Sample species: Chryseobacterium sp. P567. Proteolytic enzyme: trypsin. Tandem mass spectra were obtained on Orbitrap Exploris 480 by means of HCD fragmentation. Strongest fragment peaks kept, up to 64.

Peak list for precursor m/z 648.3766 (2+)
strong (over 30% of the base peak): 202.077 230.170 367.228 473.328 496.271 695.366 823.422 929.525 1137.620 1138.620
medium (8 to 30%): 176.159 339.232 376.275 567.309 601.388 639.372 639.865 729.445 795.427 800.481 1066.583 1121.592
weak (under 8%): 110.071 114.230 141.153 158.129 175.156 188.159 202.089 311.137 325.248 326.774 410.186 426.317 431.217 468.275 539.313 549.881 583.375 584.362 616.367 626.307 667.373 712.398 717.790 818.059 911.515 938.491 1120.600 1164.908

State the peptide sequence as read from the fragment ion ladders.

The 2+ precursor ion, m/z 648.3766, has neutral mass 1294.739 Da.

y series, read from the C-terminus, starting from water plus a proton (19.018):
y1 376.275: +357.257 = K(+229.16)
y2 473.328: +97.053 = P
y3 601.388: +128.060 = Q
y4 729.445: +128.057 = Q
y5 800.481: +71.036 = A
y6 929.525: +129.044 = E
Delta mass, final y ion to intact peptide (MH+): 366.22 = H with the terminal +229.16

b ladder, starting at 1.007 for a proton, read from the N-terminus:
b1 367.228: +366.221 = H with the terminal +229.16
b2 496.271: +129.043 = E
b3 567.309: +71.038 = A
b4 695.366: +128.057 = Q
b5 823.422: +128.056 = Q
Remaining mass between the last b ion and MH+ - H2O: 454.31 = a gap (could be K(+229.16) + P, in either order)

The matching sequence is [+229.1629]-HEAQQPK[+229.1629], which has a calculated mass of 1294.740 Da.

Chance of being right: 0.99
Identified fragments: {"imm(H)": 110.071, "intact tag": 230.170, "a1": 339.232, "b1": 367.228, "y1": 376.275, "a2": 468.275, "y2": 473.328, "b2": 496.271, "a3": 539.313, "b3": 567.309, "y3-H2O": 583.375, "y3-NH3": 584.362, "y3": 601.388, "p-H2O++": 639.372, "p-NH3++": 639.865, "a4": 667.373, "b4": 695.366, "y4": 729.445, "a5": 795.427, "y5": 800.481, "b5": 823.422, "y6-H2O": 911.515, "y6": 929.525}